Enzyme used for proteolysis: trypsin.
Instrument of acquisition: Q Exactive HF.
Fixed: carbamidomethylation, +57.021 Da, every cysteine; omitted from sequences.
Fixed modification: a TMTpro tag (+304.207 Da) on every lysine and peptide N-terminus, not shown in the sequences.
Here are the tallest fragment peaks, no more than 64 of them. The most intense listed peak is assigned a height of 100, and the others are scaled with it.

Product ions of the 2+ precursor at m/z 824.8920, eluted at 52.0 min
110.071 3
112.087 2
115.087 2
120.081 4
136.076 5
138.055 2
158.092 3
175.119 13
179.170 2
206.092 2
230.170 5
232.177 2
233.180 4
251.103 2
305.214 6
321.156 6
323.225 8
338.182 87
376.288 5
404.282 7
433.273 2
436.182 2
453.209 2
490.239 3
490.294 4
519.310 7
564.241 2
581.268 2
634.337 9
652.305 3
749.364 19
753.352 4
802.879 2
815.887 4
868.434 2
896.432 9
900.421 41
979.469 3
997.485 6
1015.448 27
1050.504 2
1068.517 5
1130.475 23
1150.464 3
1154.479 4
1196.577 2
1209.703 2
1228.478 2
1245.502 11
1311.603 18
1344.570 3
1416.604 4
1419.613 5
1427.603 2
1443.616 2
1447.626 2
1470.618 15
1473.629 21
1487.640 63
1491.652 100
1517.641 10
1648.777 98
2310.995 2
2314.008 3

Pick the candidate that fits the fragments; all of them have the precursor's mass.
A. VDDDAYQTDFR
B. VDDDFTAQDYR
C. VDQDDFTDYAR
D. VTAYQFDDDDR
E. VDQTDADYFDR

It is B, VDDDFTAQDYR.

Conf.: secure
Assigned peaks: 112.087 (immonium R-17) | 120.081 (immonium F) | 136.076 (immonium Y) | 158.092 (y1-17) | 175.119 (y1) | 305.214 (tag ion) | 321.156 (y2-17) | 338.182 (y2) | 376.288 (a1) | 404.282 (b1) | 436.182 (y3-17) | 453.209 (y3) | 519.310 (b2) | 564.241 (y4-17) | 581.268 (y4) | 634.337 (b3) | 652.305 (y5) | 749.364 (b4) | 753.352 (y6) | 815.887 (prec-18(2+)) | 868.434 (a5) | 896.432 (b5) | 900.421 (y7) | 979.469 (b6-18) | 997.485 (b6) | 1015.448 (y8) | 1050.504 (b7-18) | 1068.517 (b7) | 1130.475 (y9) | 1196.577 (b8) | 1228.478 (y10-17) | 1245.502 (y10) | 1311.603 (b9) | 1648.777 (prec)